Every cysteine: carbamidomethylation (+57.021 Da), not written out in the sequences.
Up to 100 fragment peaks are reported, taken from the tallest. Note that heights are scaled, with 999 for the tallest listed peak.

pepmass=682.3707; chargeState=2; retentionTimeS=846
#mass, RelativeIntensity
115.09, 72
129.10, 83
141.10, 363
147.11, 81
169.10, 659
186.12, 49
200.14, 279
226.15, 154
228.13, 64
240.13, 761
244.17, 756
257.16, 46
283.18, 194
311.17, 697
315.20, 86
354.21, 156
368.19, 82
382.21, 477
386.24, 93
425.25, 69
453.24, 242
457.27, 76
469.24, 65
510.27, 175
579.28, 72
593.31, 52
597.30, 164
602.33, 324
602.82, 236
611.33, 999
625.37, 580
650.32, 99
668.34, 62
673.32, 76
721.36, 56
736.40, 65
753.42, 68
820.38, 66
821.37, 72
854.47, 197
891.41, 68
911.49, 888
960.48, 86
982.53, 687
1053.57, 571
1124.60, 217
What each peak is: 147.11: y1; 244.17: y2; 315.20: y3; 386.24: y4; 457.27: y5; 625.37: y7; 753.42: y8; 854.47: y9; 911.49: y10; 982.53: y11; 1053.57: y12; 1124.60: y13; 611.33: y14++; 240.13: b3; 311.17: b4; 382.21: b5; 453.24: b6; 510.27: b7; 129.10: y1-H2O; 226.15: y2-H2O; 736.40: y8-NH3; 602.33: y14-H2O++; 602.82: y14-NH3++; 593.31: b8-H2O; 721.36: b9-H2O; 960.48: b12-H2O; 115.09: a2; 283.18: a4; 354.21: a5; 425.25: a6; 141.10: AP-CO internal; 169.10: AP internal; 368.19: QPAA internal; 469.24: PAAAGT internal
Candidate peptides:
1. AAPAAAGTQPAAAAPK, very strong
Modified residues: none; Chemical formula: C59H98N18O19; Mass error: +0.9 ppm; Cleavages seen: 13 of 15; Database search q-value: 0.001; Species: Nezara viridula; Observed mass: 1362.727 Da; Termini: one end was not made by the enzyme

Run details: Sample source (organism): Nezara viridula. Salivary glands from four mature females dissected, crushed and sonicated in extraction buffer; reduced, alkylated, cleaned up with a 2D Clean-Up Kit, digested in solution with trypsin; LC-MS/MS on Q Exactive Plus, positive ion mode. Sample details: material: salivary glands; sex and stage: mature female; extract: soluble protein extract, trypsin digest. enzyme=trypsin. MS/MS acquired on Q Exactive Plus.